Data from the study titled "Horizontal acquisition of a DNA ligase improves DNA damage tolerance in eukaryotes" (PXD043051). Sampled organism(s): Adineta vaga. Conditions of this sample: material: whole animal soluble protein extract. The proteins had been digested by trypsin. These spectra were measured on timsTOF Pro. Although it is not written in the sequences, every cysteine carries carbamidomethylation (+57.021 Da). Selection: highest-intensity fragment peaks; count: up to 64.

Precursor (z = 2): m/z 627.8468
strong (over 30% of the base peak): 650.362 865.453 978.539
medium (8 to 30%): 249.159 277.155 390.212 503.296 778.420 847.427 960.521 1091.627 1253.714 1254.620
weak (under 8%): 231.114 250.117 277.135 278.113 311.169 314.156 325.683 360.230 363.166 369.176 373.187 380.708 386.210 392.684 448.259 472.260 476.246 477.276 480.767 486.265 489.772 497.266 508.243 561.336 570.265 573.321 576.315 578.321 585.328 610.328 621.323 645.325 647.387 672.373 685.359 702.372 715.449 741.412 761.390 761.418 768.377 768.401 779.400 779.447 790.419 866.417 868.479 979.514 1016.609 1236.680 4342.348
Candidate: YLLSQFLTNR
P(correct): 99%
PTMs: none
Formula: C58H91N15O16
Monoisotopic mass: 1253.6768 Da
Error: +1.8 ppm
Explained intensity: 71%
Bond coverage: 7 of 9
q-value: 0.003
Assignments: y7 = 865.453 | y8 = 978.539 | y5 = 650.362 | y6 = 778.420 | a2 = 249.159 | y4 = 503.296 | y8-H2O = 960.521 | b2 = 277.155 | y9 = 1091.627 | y3 = 390.212 | y3-NH3 = 373.187 | y8++ = 489.772 | y8-H2O++ = 480.767 | y6-H2O++ = 380.708 | y4-NH3 = 486.265 | internal SQF = 363.166 | y6-NH3 = 761.390 | y5++ = 325.683 | b4 = 477.276